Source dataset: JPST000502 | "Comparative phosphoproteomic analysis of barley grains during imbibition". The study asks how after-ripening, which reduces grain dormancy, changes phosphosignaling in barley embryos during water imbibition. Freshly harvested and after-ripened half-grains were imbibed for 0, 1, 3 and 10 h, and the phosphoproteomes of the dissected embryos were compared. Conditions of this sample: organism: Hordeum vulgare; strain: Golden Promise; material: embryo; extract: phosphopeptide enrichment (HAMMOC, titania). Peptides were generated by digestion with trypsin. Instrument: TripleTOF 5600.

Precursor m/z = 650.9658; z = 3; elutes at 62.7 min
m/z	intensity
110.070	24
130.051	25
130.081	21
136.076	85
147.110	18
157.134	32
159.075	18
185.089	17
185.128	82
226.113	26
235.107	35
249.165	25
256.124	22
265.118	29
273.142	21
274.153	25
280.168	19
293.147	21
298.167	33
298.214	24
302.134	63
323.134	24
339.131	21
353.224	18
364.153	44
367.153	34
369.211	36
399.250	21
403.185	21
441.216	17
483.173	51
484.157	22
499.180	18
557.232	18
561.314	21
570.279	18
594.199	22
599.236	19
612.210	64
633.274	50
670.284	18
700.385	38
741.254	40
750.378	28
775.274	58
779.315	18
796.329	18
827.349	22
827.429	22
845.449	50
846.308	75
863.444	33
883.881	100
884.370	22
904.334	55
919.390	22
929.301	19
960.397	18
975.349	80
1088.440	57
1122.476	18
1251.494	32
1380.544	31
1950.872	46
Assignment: IALTTAEYLAYEC(+305.07)GK
Probability correct: 85%
Not ruled out: nothing close
Precursor error: +0.3 ppm; Measured neutral mass: 1949.876 Da
Ion assignments:
110.070	24	unknown
130.051	25	unknown
130.081	21	unknown
136.076	85	immonium Y
147.110	18	y1
157.134	32	a2
159.075	18	unknown
185.089	17	unknown
185.128	82	b2
226.113	26	unknown
235.107	35	int AY
249.165	25	unknown
256.124	22	unknown
265.118	29	unknown
273.142	21	unknown
274.153	25	unknown
280.168	19	unknown
293.147	21	unknown
298.167	33	unknown
298.214	24	b3
302.134	63	int TAE
323.134	24	unknown
339.131	21	unknown
353.224	18	unknown
364.153	44	unknown
367.153	34	unknown
369.211	36	unknown
399.250	21	unknown
403.185	21	unknown
441.216	17	unknown
483.173	51	unknown
484.157	22	unknown
499.180	18	unknown
557.232	18	unknown
561.314	21	unknown
570.279	18	unknown
594.199	22	y3-H2O
599.236	19	unknown
612.210	64	y3
633.274	50	unknown
670.284	18	unknown
700.385	38	b7
741.254	40	y4
750.378	28	unknown
775.274	58	unknown
779.315	18	unknown
796.329	18	unknown
827.349	22	y12^2+
827.429	22	unknown
845.449	50	b8-H2O
846.308	75	unknown
863.444	33	b8
883.881	100	y13^2+
884.370	22	unknown
904.334	55	y5
919.390	22	y14^2+
929.301	19	unknown
960.397	18	unknown
975.349	80	y6
1088.440	57	y7
1122.476	18	unknown
1251.494	32	y8
1380.544	31	y9
1950.872	46	prec